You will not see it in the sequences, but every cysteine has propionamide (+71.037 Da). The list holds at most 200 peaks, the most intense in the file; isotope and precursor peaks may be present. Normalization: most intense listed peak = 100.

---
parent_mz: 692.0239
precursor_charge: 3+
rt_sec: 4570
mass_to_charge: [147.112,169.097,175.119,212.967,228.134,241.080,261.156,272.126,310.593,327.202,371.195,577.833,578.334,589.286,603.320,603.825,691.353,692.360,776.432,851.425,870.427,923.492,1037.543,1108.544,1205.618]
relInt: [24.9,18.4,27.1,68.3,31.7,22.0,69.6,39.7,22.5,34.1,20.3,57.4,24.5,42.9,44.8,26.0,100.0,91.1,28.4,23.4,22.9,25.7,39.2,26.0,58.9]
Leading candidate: QVVVEGQEPANFW[+31.9898]LALGGK (0.35)
Observed mass: 2073.050 Da
Fragment assignments: 261.156: y_3, 1205.618: y_11, 603.320: y_11++, 327.202: b_3, 228.134: b_2, 776.432: y_7, 603.825: y_11++ 13C, 923.492: y_8, 147.112: y_1, 851.425: b_8-H2O, 169.097: int PA

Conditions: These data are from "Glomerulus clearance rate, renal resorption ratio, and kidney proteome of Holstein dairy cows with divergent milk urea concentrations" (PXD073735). Derived from Bos taurus. Conditions of this sample: strain: German Holstein; material: kidney cortex and medulla; medium: total mixed ration, 15% crude protein. The digesting enzyme was trypsin. Data were collected on Q Exactive HF.